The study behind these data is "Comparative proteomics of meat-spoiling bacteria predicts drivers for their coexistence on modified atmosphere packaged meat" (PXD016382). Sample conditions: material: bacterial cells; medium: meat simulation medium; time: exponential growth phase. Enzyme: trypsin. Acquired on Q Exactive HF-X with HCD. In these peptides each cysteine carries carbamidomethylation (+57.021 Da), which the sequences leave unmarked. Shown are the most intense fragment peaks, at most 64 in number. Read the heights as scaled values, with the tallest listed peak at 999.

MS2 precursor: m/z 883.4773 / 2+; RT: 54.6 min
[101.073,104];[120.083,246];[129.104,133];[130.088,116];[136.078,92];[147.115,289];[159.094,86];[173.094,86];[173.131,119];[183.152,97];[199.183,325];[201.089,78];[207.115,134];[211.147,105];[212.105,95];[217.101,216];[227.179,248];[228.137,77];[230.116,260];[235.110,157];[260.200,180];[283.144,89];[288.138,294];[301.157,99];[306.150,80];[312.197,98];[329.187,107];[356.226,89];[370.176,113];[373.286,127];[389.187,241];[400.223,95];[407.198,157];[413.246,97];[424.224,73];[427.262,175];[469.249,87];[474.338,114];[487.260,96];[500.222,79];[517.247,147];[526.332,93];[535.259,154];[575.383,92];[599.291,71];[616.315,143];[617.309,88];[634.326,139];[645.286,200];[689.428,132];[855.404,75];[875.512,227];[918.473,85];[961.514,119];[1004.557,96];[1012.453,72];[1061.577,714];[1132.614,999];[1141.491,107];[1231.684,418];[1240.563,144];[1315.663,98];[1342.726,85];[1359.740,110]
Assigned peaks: {"y1 +K": 147.115, "y2 +I": 260.200, "y3 +L": 373.286, "y4 +T": 474.338, "y5 +T": 575.383, "y6 +N": 689.428, "y7 +W": 875.512, "y8 +E": 1004.557, "y9 +G": 1061.577, "y10 +A": 1132.614, "y11 +V": 1231.684, "y12 +Q": 1359.740, "b2 +FS": 235.110, "b3 +A": 306.150, "b4 +T": 407.198, "b5 +Q": 535.259, "b6 +V": 634.326, "y1-H2O": 129.104, "y1-NH3": 130.088, "y12-NH3": 1342.726, "b2-H2O": 217.101, "b3-H2O": 288.138, "b4-H2O": 389.187, "b5-H2O": 517.247, "b6-H2O": 616.315, "a2": 207.115, "internal AT": 173.094, "internal TQ-H2O": 212.105, "internal QV": 228.137, "internal TQ": 230.116, "internal ATQ-H2O": 283.144, "internal ATQ": 301.157, "internal TQV": 329.187, "internal ATQV": 400.223, "imm. Q": 101.073, "imm. F": 120.083, "imm. W": 159.094}
Call: FSATQVAGEWNTTLIK
Assignment confidence: high
Runners-up: none in contention
Formula: C80H124N20O25
Monoisotopic mass: 1764.9046 Da
Intensity explained: 69%
From protein: P-type Ca(2+) transporter (RAK27_13130, A0AAW9K151)
Position in protein: 436-451
Organism: Carnobacterium maltaromaticum
Precursor neutral mass: 1764.940 Da
Stretches of unproven order: F1-S2
Apparently also in the isolation window: LIEAVVETDEELMM(+15.99)K [z=2] - b2 227.179, b4 427.262, b5 526.332, y8 1012.453, y9 1141.491, y10 1240.563